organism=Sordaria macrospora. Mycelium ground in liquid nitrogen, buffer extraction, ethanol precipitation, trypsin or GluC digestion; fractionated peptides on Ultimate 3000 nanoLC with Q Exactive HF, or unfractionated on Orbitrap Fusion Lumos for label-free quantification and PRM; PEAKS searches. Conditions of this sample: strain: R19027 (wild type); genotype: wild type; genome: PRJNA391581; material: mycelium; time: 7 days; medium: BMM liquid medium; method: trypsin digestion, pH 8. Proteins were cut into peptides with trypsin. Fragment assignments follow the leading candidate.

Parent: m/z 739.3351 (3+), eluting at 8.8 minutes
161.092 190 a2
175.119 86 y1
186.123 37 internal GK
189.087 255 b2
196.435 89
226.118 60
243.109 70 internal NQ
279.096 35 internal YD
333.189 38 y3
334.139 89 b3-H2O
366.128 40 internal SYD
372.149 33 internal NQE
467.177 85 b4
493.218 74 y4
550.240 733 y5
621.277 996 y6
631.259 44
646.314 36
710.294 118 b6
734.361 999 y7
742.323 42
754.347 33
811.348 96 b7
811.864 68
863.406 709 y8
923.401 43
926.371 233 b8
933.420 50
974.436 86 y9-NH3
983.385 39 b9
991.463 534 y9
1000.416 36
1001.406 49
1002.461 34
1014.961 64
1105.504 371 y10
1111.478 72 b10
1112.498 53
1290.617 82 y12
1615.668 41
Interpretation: TSYDKDTDGKNQELAGC(+57.02)SAR
Probability correct: 0.99
Precursor error: +1.1 ppm
Matched intensity: 89%
Bonds covered: 15 of 19
Protein match: L-type lectin-like domain-containing protein (SMACR_07079, A0A8S8ZP51)
Organism: Sordaria macrospora